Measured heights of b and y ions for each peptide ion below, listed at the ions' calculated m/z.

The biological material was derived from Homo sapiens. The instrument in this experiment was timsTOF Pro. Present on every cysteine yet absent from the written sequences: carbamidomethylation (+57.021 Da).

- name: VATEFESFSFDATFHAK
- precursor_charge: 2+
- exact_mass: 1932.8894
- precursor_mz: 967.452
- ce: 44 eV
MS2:
'272.160' '0.58' (b3) / '355.209' '0.57' (y3) / '401.203' '0.44' (b4) /
'502.277' '0.27' (y4) / '548.271' '0.46' (b5) / '603.325' '0.53' (y5) /
'674.362' '0.42' (y6) / '677.314' '0.38' (b6) / '764.346' '0.24' (b7) /
'789.389' '0.21' (y7) / '936.457' '0.54' (y8) / '1023.489' '1.00' (y9) /
'1170.558' '0.48' (y10) / '1257.590' '0.23' (y11) / '1386.632' '0.51' (y12) /
'1533.701' '0.23' (y13)

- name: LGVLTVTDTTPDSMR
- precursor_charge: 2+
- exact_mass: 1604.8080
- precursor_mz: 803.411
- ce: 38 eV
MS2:
'270.181' '0.59' (b3) / '393.191' '0.11' (y3) / '484.313' '1.00' (b5) /
'583.381' '0.52' (b6) / '605.271' '0.44' (y5) / '684.429' '0.34' (b7) /
'706.319' '0.67' (y6) / '799.456' '0.48' (b8) / '807.367' '0.56' (y7) /
'900.504' '0.33' (b9) / '922.393' '0.57' (y8) / '1001.551' '0.25' (b10) /
'1023.441' '0.64' (y9) / '1098.604' '0.29' (b11) / '1122.510' '0.36' (y10) /
'1223.557' '0.50' (y11) / '1336.641' '0.62' (y12)

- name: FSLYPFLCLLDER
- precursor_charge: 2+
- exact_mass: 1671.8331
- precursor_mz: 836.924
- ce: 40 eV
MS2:
'235.108' '0.37' (b2) / '304.162' '0.48' (y2) / '348.192' '0.42' (b3) /
'419.188' '0.31' (y3) / '511.255' '0.29' (b4) / '532.273' '0.25' (y4) /
'608.308' '0.22' (b5) / '645.357' '0.47' (y5) / '755.376' '0.33' (b6) /
'805.387' '0.46' (y6) / '868.460' '0.30' (b7) / '918.471' '0.30' (y7) /
'1065.540' '0.24' (y8) / '1162.593' '1.00' (y9) / '1325.656' '0.13' (y10) /
'1438.740' '0.37' (y11)

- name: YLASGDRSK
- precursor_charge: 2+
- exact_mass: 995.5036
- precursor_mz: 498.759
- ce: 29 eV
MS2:
'277.155' '0.24' (b2) / '348.192' '0.10' (b3) / '505.273' '0.12' (y4) /
'562.294' '0.31' (y5) / '649.326' '0.11' (y6) / '720.363' '1.00' (y7) /
'763.373' '0.06' (b7) / '833.448' '0.08' (y8)

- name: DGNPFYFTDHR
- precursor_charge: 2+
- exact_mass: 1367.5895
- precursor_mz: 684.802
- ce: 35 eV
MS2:
'287.099' '0.44' (b3) / '312.178' '0.78' (y2) / '384.151' '0.11' (b4) /
'427.205' '0.56' (y3) / '528.253' '1.00' (y4) / '675.321' '0.53' (y5) /
'838.384' '0.42' (y6) / '985.453' '0.44' (y7) / '1082.505' '0.51' (y8)

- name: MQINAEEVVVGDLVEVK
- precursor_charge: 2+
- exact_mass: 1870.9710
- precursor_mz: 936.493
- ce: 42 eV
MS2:
'260.106' '0.77' (b2) / '373.190' '1.00' (b3) / '375.224' '0.51' (y3) /
'474.292' '0.36' (y4) / '558.270' '0.43' (b5) / '587.376' '0.47' (y5) /
'687.313' '0.36' (b6) / '702.403' '0.50' (y6) / '759.425' '0.83' (y7) /
'816.356' '0.32' (b7) / '858.493' '0.53' (y8) / '915.424' '0.41' (b8) /
'957.562' '0.46' (y9) / '1014.492' '0.76' (b9) / '1056.630' '0.55' (y10) /
'1113.561' '0.55' (b10) / '1185.672' '0.45' (y11) / '1398.693' '0.59' (b13) /
'1499.795' '0.22' (y14) / '1612.879' '0.52' (y15)

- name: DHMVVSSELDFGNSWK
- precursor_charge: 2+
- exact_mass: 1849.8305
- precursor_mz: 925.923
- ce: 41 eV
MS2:
'253.093' '0.29' (b2) / '333.192' '0.20' (y2) / '384.134' '1.00' (b3) /
'420.224' '0.26' (y3) / '483.202' '0.39' (b4) / '534.267' '0.18' (y4) /
'582.270' '0.51' (b5) / '591.289' '0.13' (y5) / '669.302' '0.22' (b6) /
'738.357' '0.43' (y6) / '756.334' '0.14' (b7) / '853.384' '0.35' (y7) /
'885.377' '0.37' (b8) / '966.468' '0.18' (y8) / '998.461' '0.09' (b9) /
'1095.510' '0.17' (y9) / '1113.488' '0.12' (b10) / '1182.543' '0.21' (y10) /
'1260.557' '0.17' (b11) / '1269.575' '0.46' (y11) / '1317.578' '0.09' (b12) /
'1368.643' '0.17' (y12) / '1467.711' '0.11' (y13) / '1518.653' '0.08' (b14) /
'1598.752' '0.07' (y14)

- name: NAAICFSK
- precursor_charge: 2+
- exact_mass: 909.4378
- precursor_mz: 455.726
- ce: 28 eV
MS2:
'234.145' '0.27' (y2) / '381.213' '0.29' (y3) / '541.244' '1.00' (y4) /
'654.328' '0.43' (y5) / '725.365' '0.31' (y6) / '796.402' '0.33' (y7)

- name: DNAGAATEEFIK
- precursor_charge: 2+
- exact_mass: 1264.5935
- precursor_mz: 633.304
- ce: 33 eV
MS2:
'230.077' '0.81' (b2) / '260.197' '0.49' (y2) / '358.136' '0.47' (b4) /
'407.265' '0.75' (y3) / '429.173' '0.50' (b5) / '536.308' '0.75' (y4) /
'665.350' '0.38' (y5) / '766.398' '0.53' (y6) / '837.435' '0.72' (y7) /
'908.472' '0.46' (y8) / '965.494' '1.00' (y9) / '1036.531' '0.36' (y10)